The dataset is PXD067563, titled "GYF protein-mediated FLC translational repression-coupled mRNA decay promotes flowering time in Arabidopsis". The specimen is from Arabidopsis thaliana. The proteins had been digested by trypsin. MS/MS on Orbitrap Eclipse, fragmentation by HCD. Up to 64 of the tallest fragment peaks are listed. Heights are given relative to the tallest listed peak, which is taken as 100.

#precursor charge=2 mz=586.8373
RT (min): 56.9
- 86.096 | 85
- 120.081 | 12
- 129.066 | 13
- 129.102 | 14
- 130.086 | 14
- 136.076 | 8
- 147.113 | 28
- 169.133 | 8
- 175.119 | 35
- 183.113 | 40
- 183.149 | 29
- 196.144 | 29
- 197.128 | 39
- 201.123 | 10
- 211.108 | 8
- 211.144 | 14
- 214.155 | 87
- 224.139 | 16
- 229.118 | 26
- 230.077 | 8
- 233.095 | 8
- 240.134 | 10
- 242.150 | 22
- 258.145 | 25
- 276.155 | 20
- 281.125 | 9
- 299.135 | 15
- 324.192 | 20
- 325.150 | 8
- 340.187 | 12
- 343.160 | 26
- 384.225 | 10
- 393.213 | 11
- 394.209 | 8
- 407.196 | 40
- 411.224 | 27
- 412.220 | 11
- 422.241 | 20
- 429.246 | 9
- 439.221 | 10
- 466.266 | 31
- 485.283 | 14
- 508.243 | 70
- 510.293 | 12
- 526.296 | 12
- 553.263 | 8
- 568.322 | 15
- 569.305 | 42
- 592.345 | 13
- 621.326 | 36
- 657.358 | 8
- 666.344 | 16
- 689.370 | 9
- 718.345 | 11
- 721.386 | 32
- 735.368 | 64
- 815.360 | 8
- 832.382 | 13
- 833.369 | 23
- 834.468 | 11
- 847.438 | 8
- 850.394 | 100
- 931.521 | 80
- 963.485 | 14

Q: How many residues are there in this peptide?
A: Length: 10 residues.

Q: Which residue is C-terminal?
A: Lysine [K].

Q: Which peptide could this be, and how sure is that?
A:
  QIPIEAVFQK: 99%

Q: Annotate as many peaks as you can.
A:
214.155  a2
86.096  immonium L/I
931.521  y8
721.386  y6
466.266  y8++
147.113  y1
411.224  int. PIEA
258.145  y2-NH3
242.150  b2
422.241  y3
224.139  b2-H2O
129.102  y1-H2O
130.086  y1-NH3
592.345  y5
510.293  int. PIEAV
120.081  immonium F
340.187  int. PIE
834.468  y7
657.358  int. PIEAVF